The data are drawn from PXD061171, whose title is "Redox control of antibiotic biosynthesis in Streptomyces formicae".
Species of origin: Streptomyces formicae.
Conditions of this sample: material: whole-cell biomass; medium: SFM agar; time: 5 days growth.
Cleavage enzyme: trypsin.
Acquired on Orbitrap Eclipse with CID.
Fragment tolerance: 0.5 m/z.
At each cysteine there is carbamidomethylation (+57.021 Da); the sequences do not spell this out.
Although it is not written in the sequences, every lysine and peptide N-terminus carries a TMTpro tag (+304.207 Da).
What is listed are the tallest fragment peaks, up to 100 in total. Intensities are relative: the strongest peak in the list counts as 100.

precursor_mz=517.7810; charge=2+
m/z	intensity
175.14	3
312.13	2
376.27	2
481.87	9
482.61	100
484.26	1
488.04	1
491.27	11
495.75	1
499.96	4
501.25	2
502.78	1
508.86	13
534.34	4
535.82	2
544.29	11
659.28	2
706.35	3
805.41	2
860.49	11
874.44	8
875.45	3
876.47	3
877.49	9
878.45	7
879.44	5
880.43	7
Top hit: ADGASPGR, probability 0.99
Monoisotopic mass: 1033.5477 Da
Error: -0.3 ppm
Matched intensity: 25%
Bond coverage: 4 of 7
Protein's organism: Streptomyces formicae
Observed mass: 1033.547 Da
What each peak is:
mz,ion
175.14,y1
312.13,y3-NH3
376.27,b1
491.27,b2
508.86,prec-H2O^2+
544.29,y6
659.28,y7
706.35,b5
860.49,b7